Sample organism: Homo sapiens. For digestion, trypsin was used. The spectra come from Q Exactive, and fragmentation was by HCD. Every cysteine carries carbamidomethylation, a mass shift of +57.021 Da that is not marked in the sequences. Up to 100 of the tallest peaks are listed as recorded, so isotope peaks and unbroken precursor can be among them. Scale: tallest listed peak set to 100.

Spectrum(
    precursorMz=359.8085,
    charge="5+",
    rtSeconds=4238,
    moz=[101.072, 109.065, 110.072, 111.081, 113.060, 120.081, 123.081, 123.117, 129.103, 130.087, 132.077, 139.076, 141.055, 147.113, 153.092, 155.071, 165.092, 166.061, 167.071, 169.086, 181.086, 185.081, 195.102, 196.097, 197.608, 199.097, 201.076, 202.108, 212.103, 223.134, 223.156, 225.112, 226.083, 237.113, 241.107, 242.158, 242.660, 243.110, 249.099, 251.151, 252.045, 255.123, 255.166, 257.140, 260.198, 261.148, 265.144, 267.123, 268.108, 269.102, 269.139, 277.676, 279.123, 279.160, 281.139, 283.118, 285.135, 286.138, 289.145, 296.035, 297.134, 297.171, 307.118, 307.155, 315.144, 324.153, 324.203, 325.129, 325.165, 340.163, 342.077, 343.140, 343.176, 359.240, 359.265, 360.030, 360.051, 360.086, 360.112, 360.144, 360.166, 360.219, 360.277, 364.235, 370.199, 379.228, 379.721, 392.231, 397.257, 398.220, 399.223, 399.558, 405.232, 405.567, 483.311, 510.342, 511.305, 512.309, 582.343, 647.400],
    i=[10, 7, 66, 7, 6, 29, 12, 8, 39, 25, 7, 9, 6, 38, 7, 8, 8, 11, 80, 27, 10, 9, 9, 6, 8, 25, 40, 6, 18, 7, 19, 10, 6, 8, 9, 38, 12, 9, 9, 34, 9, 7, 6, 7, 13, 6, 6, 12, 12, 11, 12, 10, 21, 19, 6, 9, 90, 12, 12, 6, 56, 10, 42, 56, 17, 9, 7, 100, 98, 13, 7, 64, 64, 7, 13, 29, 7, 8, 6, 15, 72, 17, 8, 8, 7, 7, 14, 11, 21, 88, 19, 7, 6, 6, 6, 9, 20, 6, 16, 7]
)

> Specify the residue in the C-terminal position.
The residue is lysine (K).

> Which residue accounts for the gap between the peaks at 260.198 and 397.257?
The two peaks differ by 137.059; this matches histidine (H), residue mass 137.059.

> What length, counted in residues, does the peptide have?
15 residues long.

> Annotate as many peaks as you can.
147.113 (y1 +K); 260.198 (y2 +I); 397.257 (y3 +H); 510.342 (y4 +I); 647.400 (y5 +H); 324.203 (y5++); 405.232 (y10+++); 285.135 (b2 +FH); 398.220 (b3 +L); 511.305 (b4 +I); 582.343 (b5 +A); 129.103 (y1-H2O); 130.087 (y1-NH3); 379.721 (y6-NH3++); 267.123 (b2-H2O); 257.140 (a2); 483.311 (a4); 340.163 (int. PNQ); 364.235 (int. HLI); 101.072 (imm Q); 110.072 (imm H); 120.081 (imm F); 286.138 (b2 13C); 399.223 (b3 13C); 405.567 (y10+++ 13C); 512.309 (b4 13C)

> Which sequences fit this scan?
FHLIAPNQVQHIHIK (0.99)

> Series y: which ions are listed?
y1, y2, y3, y4, y5 and y10.

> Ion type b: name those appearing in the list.
b2, b3, b4 and b5.

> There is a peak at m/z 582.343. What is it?
The identity of the m/z 582.343 peak is b5: the first 5 residues (FHLIA), charge 1+.

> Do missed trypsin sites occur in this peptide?
Zero.